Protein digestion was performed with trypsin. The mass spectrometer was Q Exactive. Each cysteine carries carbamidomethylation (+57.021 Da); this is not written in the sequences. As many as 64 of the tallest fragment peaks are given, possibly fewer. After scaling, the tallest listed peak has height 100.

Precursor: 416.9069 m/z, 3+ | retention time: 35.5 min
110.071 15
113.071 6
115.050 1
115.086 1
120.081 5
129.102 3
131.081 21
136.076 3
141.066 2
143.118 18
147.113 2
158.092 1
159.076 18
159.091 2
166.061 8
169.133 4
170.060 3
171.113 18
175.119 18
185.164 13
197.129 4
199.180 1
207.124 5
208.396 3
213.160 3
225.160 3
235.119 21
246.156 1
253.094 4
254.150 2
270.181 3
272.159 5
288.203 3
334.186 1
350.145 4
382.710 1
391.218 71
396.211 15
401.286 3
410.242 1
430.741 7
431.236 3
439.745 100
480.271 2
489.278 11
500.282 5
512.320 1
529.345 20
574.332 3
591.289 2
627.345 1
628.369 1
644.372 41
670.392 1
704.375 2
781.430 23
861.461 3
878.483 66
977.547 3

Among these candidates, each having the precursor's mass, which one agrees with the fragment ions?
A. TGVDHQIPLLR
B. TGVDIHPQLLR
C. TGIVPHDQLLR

The answer is TGIVPHDQLLR, option C. Per candidate, the matched b and y ions number 5 for A, 6 for B and 14 for C.

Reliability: 0.99
Annotation: 175.119: y(1); 288.203: y(2); 401.286: y(3); 529.345: y(4); 644.372: y(5); 781.430: y(6); 391.218: y(6)++; 878.483: y(7); 439.745: y(7)++; 977.547: y(8); 489.278: y(8)++; 574.332: y(10)++; 159.076: b(2); 272.159: b(3); 158.092: y(1)-NH3; 512.320: y(4)-NH3; 627.345: y(5)-NH3; 382.710: y(6)-NH3++; 861.461: y(7)-NH3; 430.741: y(7)-H2O++; 431.236: y(7)-NH3++; 480.271: y(8)-H2O++; 141.066: b(2)-H2O; 254.150: b(3)-H2O; 131.081: a(2); 143.118: internal-GI-CO; 169.133: internal-VP-CO; 171.113: internal-GI; 185.164: internal-IV-CO; 197.129: internal-VP; 207.124: internal-PH-CO; 213.160: internal-IV; 235.119: internal-PH; 253.094: internal-HD; 270.181: internal-GIV; 334.186: internal-VPH; 350.145: internal-PHD; 591.289: internal-PHDQL; 704.375: internal-PHDQLL; 110.071: imm. H